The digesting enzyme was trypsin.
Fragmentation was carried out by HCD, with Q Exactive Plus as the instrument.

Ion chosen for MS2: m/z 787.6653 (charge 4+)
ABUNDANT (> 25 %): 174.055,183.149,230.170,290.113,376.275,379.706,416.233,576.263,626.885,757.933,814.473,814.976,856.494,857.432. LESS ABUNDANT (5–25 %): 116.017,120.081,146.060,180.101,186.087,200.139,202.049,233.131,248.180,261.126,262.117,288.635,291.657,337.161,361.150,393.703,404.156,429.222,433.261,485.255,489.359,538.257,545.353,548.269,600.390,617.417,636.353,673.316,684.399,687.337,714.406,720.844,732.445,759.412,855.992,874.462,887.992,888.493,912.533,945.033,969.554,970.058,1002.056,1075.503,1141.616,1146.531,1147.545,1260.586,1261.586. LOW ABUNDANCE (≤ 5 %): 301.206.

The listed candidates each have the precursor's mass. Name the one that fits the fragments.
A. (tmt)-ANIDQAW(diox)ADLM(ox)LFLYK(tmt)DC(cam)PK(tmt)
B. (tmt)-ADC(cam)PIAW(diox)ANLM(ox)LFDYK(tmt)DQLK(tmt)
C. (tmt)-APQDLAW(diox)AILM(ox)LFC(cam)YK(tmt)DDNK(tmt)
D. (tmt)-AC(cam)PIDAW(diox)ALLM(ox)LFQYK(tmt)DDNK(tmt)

Answer: B

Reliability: 90%
Marked peaks:
m/z 120.081: imm(F)
m/z 186.087: AN internal
m/z 230.170: whole tag
m/z 233.131: LM(ox)-CO internal
m/z 261.126: LM(ox) internal
m/z 262.117: AW(diox)-CO internal
m/z 290.113: AW(diox) internal
m/z 301.206: b1
m/z 361.150: AW(diox)A internal
m/z 376.275: y1
m/z 404.156: W(diox)AN internal
m/z 416.233: b2
m/z 489.359: y2
m/z 545.353: y5++
m/z 548.269: a3
m/z 576.263: b3
m/z 600.390: y3-NH3
m/z 617.417: y3
m/z 626.885: y6++
m/z 636.353: DYK(tmt) internal
m/z 673.316: b4
m/z 684.399: y7++
m/z 732.445: y4
m/z 757.933: y8++
m/z 814.473: y9++
m/z 814.976: y9++ isotope
m/z 855.992: y10-CH4SO++
m/z 856.494: y10-CH4SO++ isotope
m/z 857.432: b6
m/z 887.992: y10++
m/z 888.493: y10++ isotope
m/z 1075.503: b7
m/z 1146.531: b8
m/z 1147.545: b8 isotope
m/z 1260.586: b9
m/z 1261.586: b9 isotope